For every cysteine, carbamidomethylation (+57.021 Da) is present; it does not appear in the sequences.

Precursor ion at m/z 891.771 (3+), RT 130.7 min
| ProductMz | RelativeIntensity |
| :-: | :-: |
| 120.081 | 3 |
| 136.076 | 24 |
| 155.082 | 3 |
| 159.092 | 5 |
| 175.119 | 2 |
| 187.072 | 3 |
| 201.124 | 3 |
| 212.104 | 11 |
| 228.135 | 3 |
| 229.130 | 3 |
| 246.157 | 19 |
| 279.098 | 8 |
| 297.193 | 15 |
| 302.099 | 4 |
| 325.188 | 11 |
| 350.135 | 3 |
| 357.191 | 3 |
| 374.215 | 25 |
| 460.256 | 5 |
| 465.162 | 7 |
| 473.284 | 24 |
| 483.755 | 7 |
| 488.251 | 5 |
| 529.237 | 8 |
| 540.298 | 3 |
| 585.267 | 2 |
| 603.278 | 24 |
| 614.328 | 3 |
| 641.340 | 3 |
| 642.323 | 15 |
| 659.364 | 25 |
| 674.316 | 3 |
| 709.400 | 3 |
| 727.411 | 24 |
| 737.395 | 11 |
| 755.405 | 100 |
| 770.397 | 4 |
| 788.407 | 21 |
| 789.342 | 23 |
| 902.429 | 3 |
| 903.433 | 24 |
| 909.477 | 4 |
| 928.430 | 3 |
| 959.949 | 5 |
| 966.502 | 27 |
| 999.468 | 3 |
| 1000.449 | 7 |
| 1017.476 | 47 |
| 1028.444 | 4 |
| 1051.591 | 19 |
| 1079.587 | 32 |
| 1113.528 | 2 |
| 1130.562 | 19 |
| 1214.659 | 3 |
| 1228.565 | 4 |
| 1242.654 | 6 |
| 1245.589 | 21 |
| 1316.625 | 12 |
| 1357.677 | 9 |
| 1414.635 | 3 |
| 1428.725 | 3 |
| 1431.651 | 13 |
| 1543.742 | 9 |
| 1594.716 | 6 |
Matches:
1. EENRIIPGGIYDADLNDEWVQRA - 99%
Share of listed intensity explained: 94%; Cleavages seen: 17 of 22; Taxon: Homo sapiens; Neutral mass: 2672.291 Da; Residues whose order the peaks leave open: E1-R4, P7-G8, R22-A23
Assignments: 136.076 Imm-Y, 155.082 PG internal, 159.092 Imm-W, 187.072 DA internal, 212.104 PGG internal, 228.135 LN internal, 229.130 y2-NH3+, 246.157 y2+, 279.098 YD internal, 302.099 DAD internal, 325.188 IPGG internal, 350.135 YDA internal, 357.191 y3-NH3+, 374.215 y3+, 465.162 YDAD internal, 473.284 y4+, 483.755 b9++, 488.251 PGGIY internal, 529.237 b4+, 540.298 b10++, 603.278 PGGIYD internal, 614.328 a5+, 642.323 b5+, 659.364 y5+, 727.411 a6+, 737.395 b6-H2O+, 755.405 b6+, 770.397 y6-H2O+, 788.407 y6+, 789.342 y13-NH3++, 902.429 y16-H2O++, 903.433 y7+, 909.477 b8+, 959.949 y17++, 966.502 b9+, 999.468 y8-H2O+, 1000.449 y8-NH3+, 1017.476 y8+, 1051.591 a10+, 1079.587 b10+, 1113.528 y9-NH3+, 1130.562 y9+, 1214.659 a11+, 1228.565 y10-NH3+, 1242.654 b11+, 1245.589 y10+, 1316.625 y11+, 1357.677 b12+, 1414.635 y12-NH3+, 1428.725 b13+, 1431.651 y12+, 1543.742 b14+, 1594.716 y13+

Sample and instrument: The sample comes from Homo sapiens. Conditions of this sample: material: stimulated saliva; extract: LysC and trypsin digest; method: nano-LC C18 reversed phase, Q Exactive HF, top12 DDA HCD. Fragmented using HCD.